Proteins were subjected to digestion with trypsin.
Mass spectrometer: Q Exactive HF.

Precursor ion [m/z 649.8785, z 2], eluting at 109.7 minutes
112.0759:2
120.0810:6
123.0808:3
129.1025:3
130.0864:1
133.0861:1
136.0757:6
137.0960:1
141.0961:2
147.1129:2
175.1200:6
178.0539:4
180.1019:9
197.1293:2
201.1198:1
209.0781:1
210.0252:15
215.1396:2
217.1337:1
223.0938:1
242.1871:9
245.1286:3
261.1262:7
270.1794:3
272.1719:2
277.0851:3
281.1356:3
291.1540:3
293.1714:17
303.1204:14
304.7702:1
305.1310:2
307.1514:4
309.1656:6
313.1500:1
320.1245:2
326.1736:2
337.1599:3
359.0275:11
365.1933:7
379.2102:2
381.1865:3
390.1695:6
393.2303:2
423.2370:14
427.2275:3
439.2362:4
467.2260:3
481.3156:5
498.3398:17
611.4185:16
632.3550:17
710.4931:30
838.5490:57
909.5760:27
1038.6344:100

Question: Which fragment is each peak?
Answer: 175.1200 -> y1+ | 197.1293 -> b2-CH4SO+ | 261.1262 -> b2+ | 277.0851 -> internal M[+15.9949]E | 326.1736 -> b3-CH4SO+ | 390.1695 -> b3+ | 481.3156 -> y4-NH3+ | 498.3398 -> y4+ | 611.4185 -> y5+ | 710.4931 -> y6+ | 838.5490 -> y7+ | 909.5760 -> y8+ | 1038.6344 -> y9+

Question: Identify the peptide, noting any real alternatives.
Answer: LM[+15.9949]EAQVLPLLR
Probability correct: 0.99

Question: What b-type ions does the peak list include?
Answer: b2 and b3.

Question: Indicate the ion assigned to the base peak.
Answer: m/z 1038.6344 is assigned as y9+, that is, the last 9 residues (EAQVLPLLR), charge 1+.

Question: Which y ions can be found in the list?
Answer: y1, y4, y5, y6, y7, y8 and y9.